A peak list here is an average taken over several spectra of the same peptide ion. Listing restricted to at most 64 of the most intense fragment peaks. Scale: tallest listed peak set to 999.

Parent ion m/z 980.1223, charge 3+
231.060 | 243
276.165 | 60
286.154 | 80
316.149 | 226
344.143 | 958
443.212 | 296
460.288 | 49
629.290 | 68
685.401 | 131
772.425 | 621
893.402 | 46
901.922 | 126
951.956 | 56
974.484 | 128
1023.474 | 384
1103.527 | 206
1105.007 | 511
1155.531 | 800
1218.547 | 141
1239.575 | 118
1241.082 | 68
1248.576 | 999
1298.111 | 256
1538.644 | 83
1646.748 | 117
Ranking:
#1 DDIVWTYSGVRPLCDDESDSPQAITR [firm, 99%]
Modified residues: none | Chemical formula: C125H192N34O46S | Bonds covered: 15 of 25 | Residues whose order the peaks leave open: S8-V10, P12-D15, S18-D19, P21-Q22, A23-I24, T25-R26
Annotation:
| m/z | ion |
|---|---|
| 231.060 | b2 |
| 276.165 | y2 |
| 286.154 | int VW |
| 316.149 | a3 |
| 344.143 | b3 |
| 443.212 | b4 |
| 460.288 | y4 |
| 629.290 | b5 |
| 685.401 | y6 |
| 772.425 | y7 |
| 893.402 | b7 |
| 901.922 | y16²⁺ |
| 974.484 | y9 |
| 1023.474 | y19²⁺ |
| 1103.527 | y10 |
| 1105.007 | y20²⁺ |
| 1155.531 | y21²⁺ |
| 1218.547 | y11 |
| 1239.575 | y22-H2O²⁺ |
| 1248.576 | y22²⁺ |
| 1298.111 | y23²⁺ |
| 1646.748 | y15 |

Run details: Sample from Escherichia coli. Precursor fragmentation: HCD.